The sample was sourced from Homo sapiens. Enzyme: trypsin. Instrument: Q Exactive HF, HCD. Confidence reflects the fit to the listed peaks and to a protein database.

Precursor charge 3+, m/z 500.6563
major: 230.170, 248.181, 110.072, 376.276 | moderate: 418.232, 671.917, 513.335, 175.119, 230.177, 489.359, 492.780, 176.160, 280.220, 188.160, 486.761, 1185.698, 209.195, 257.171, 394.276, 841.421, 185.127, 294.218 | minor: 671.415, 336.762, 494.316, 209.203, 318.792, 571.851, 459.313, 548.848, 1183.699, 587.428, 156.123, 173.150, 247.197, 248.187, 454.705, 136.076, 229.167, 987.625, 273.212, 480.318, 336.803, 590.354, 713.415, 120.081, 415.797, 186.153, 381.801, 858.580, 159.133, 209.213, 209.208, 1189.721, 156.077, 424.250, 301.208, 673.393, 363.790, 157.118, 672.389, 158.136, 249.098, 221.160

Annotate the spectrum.
m/z 376.276: y1 +K(tmt)
m/z 513.335: y2 +H
m/z 257.171: y2 2+
m/z 713.415: y4 +AE
m/z 587.428: b1 +(tmt)-K(tmt)
m/z 294.218: b1 2+
m/z 394.276: b3 2+ +LS
m/z 858.580: b4 +A
m/z 987.625: b5 +E
m/z 494.316: b5 2+
m/z 110.072: H immonium
m/z 230.170: intact tag

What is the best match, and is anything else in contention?
#1 (tmt)-K(tmt)LSAEHK(tmt) (very strong)

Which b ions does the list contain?
b1, b3, b4 and b5.

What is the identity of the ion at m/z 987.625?
The ion b5 accounts for m/z 987.625: the first 5 residues (KLSAE), charge 1+.

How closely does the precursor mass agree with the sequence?
The theoretical value, m/z 500.6553, yields a relative error of +2.0 ppm.

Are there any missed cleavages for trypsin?
The count is 1, after K1.